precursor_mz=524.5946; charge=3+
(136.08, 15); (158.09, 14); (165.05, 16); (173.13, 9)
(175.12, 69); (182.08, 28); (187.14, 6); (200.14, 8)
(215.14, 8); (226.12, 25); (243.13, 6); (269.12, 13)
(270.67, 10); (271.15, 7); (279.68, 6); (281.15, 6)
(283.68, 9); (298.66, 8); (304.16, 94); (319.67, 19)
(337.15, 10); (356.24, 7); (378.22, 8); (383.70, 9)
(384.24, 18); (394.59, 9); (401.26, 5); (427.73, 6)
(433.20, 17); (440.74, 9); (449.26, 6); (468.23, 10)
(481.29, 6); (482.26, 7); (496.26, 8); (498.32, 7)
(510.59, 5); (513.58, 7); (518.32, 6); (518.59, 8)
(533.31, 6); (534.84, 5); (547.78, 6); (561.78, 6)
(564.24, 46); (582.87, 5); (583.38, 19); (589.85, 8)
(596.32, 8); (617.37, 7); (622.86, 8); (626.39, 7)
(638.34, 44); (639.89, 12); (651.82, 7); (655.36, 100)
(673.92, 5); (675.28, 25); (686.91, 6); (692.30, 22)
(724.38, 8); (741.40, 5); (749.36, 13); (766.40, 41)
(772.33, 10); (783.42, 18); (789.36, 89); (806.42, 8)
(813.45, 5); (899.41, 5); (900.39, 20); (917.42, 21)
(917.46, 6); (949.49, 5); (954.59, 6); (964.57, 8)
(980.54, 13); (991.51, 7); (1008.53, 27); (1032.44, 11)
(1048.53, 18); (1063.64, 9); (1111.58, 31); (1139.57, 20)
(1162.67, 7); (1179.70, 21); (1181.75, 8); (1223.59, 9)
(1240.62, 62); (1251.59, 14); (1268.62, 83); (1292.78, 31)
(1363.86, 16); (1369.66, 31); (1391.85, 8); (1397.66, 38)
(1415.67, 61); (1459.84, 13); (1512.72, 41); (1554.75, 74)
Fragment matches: b5 = 655.36, y2 = 304.16, y6 = 789.36, b10 = 1268.62, y1 = 175.12, a10 = 1240.62, y11 = 1415.67, y4 = 564.24, b5-NH3 = 638.34, b6-NH3 = 766.40, b11 = 1397.66, a11 = 1369.66, a9 = 1111.58, b8 = 1008.53, internal-QP = 226.12, y5-NH3 = 675.28, y5 = 692.30, y7 = 917.42, b9 = 1139.57, y7-NH3 = 900.39, b5-NH3^2 = 319.67, b3 = 384.24, b6 = 783.42, y3 = 433.20, b10-NH3 = 1251.59, y1-NH3 = 158.09, a8 = 980.54, y8 = 1032.44, b4^2 = 270.67, y6-NH3 = 772.33, b7^2 = 440.74, b6-NH3^2 = 383.70, b8-NH3^2 = 496.26, precursor-H2O^3 = 518.59, a3 = 356.24, b8-NH3 = 991.51, b2 = 271.15, b9-NH3^2 = 561.78, y7-H2O = 899.41
Best hit: RNLRDQPQMEER
Confidence: very strong
Chemical formula: C62H106N24O22S; Monoisotopic mass: 1570.7634 Da; Precursor mass error: -0.9 ppm; Explained intensity: 64%; Bonds covered: 11 of 11; Protein match: Vitellogenin-6 (vit-6, P18948); Residues: 1625-1636; Organism: Caenorhabditis elegans; Observed mass: 1570.762 Da; Termini: one end was not made by the enzyme; Order taken from the database: none

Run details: The sample analysed here came from Caenorhabditis elegans. Conditions of this sample: strain: syp-4::ha(ie29); gfp::cosa-1(meIs8); genotype: HA-tagged SYP-4, GFP-tagged COSA-1; material: meiotic nuclei from germline; time: young adult (48 hours after L1); medium: peptone-enriched nematode growth medium with E. coli OP50; treatment: bait: anti-HA antibody (SYP-4::HA); extract: anti-HA immunoprecipitation, in-gel digestion. Protein cleavage by chymotrypsin.